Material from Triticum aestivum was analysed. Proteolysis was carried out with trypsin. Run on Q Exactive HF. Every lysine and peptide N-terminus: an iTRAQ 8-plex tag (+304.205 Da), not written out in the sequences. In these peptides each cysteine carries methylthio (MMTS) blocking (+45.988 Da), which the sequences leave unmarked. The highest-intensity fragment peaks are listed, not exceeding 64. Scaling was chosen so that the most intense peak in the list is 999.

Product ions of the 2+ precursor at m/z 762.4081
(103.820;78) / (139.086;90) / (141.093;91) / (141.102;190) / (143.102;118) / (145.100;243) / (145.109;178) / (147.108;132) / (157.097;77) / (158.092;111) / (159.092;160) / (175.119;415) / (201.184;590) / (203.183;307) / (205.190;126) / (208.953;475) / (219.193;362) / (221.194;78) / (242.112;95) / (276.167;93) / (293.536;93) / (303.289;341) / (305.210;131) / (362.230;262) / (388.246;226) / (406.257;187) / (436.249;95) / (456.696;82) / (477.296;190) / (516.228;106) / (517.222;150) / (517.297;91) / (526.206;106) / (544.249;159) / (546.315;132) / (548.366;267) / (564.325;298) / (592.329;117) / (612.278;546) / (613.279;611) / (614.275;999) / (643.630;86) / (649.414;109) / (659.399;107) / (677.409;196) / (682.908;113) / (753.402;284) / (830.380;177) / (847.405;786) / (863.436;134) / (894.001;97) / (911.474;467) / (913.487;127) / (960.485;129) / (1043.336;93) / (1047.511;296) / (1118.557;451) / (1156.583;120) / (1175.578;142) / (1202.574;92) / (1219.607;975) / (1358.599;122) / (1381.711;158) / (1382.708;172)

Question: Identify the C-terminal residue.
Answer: It is arginine (R).

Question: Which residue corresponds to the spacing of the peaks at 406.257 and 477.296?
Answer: The step is 71.039; alanine (A) has residue mass 71.037 and matches it.

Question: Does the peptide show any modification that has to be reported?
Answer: No, none.

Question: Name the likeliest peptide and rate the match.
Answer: TASLPSGSGWTR
Assignment confidence: confident, 99%

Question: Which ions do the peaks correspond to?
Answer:
mz,ion
158.092,y1-NH3
159.092,immonium W
175.119,y1
242.112,internal PSG
276.167,y2
305.210,cleaved tag
406.257,b1
477.296,b2
546.315,b3-H2O
564.325,b3
649.414,a4
659.399,b4-H2O
677.409,b4
753.402,parent-H2O^2+
830.380,y8-NH3
847.405,y8
960.485,y9
1047.511,y10
1118.557,y11

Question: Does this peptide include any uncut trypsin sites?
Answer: There are none.

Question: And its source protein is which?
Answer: Glucose-6-phosphate 1-dehydrogenase (CFC21_082871, A0A9R1I7Z5), residues 271 to 282; number of other genes with the same peptide: 3.

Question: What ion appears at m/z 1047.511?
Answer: At m/z 1047.511: y10, corresponding to the last 10 residues (SLPSGSGWTR), charge 1+.